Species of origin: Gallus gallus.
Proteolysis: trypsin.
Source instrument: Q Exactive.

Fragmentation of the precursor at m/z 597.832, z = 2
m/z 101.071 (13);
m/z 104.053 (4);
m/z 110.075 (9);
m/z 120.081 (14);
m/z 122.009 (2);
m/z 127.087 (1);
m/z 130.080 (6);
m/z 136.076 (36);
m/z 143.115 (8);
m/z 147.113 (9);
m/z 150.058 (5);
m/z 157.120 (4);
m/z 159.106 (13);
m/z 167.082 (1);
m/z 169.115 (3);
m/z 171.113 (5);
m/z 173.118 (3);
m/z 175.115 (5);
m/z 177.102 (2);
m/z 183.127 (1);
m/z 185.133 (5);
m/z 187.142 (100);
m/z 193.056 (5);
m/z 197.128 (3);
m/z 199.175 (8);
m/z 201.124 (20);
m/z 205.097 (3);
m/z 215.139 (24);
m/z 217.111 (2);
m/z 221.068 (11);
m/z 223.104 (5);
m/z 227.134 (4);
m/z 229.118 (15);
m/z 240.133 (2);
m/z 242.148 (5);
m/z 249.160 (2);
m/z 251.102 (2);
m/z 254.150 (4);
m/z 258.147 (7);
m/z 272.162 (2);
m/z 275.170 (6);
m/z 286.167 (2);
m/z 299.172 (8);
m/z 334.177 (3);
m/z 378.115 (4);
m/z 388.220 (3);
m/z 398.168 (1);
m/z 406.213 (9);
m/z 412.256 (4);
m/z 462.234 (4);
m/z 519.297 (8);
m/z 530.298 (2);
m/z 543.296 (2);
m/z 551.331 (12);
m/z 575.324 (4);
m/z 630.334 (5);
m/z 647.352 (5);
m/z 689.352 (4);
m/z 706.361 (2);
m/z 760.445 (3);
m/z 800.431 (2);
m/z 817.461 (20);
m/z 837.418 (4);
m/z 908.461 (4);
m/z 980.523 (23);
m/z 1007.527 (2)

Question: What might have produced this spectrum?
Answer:
#1 TLYGLQLMQK, 99%

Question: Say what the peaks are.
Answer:
mz,ion
187.142,a2+
136.076,imm. Y
215.139,b2+
980.523,y8+
817.461,y7+
101.071,imm. Q
406.213,y3+
147.113,y1+
519.297,y4+
299.172,internal GLQ
258.147,y2-NH3+
275.170,y2+
647.352,y5+
242.148,internal LQ
171.113,internal GL
630.334,y5-NH3+
104.053,imm. M
412.256,internal GLQL
462.234,internal YGLQ
197.128,b2-H2O+
760.445,y6+
334.177,internal LYG
800.431,y7-NH3+
530.298,b5-H2O+

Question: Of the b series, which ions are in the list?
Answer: b2.